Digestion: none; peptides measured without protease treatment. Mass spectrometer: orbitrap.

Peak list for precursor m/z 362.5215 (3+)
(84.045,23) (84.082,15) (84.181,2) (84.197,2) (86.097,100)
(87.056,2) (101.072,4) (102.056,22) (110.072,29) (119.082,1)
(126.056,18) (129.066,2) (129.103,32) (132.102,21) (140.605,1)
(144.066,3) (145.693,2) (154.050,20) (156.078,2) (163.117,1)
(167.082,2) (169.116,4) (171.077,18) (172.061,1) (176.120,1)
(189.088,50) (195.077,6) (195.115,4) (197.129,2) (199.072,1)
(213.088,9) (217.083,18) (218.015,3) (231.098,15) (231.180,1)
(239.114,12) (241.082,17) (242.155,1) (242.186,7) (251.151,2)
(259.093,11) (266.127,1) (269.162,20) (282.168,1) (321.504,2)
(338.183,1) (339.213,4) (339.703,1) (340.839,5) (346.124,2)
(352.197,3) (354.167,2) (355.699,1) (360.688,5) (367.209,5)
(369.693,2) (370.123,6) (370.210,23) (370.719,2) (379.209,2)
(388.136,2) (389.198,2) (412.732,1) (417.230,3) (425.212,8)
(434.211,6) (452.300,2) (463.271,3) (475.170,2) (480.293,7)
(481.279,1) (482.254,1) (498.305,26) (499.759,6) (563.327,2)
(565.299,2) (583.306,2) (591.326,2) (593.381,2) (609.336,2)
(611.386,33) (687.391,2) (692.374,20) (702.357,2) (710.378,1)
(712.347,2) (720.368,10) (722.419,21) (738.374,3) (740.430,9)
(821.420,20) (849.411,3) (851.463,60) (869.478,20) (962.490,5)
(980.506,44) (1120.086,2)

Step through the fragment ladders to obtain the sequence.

The precursor ion at m/z 362.5215 carries charge 3+, so its neutral mass is 1084.543 Da.

y series | from C-terminus | start H2O + H+ (19.018):
y1 132.102: +113.084 = L/I
y2 269.162: +137.060 = H
y3 370.210: +101.048 = T
y4 498.305: +128.095 = K
y5 611.386: +113.081 = L/I
y6 740.430: +129.044 = E
y7 869.478: +129.048 = E
Final y -> MH+: 216.07 = a gap consistent with D + T, or E + S

b series read N-terminus first; origin at a proton (1.007):
b2 217.083: +216.076 = a gap consistent with C + L/I, or D + T, or E + S
b3 346.124: +129.041 = E
b4 475.170: +129.046 = E

Sequence with mass gaps: <gap 216.076>EELKTHL. Each L may be isoleucine.

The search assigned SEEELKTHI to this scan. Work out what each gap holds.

216.076 Da is SE, whose residues add up to 216.075.
Total: 1084.540 Da calculated, 1084.543 Da from the precursor.

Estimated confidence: very strong, 99%
Fragment matches:
y1 +I	132.102
y2 +H	269.162
y3 +T	370.210
y4 +K	498.305
y5 +L	611.386
y6 +E	740.430
y6(2+)	370.719
y7 +E	869.478
y8(2+) +E	499.759
b2 +SE	217.083
b3 +E	346.124
b4 +E	475.170
y2-18	251.151
y3-18	352.197
y4-18	480.293
y4-17	481.279
y5-18	593.381
y6-18	722.419
y7-18	851.463
y8-18	980.506
b2-18	199.072
a2	189.088
internal EE-28	231.098
internal TH	239.114
internal EE-18	241.082
internal LK	242.186
internal EE	259.093
internal KTH	367.209
internal EEE-18	370.123
internal EEE	388.136
immonium E-18	84.045
immonium K-17	84.082
immonium L/I	86.097
immonium E	102.056
immonium H	110.072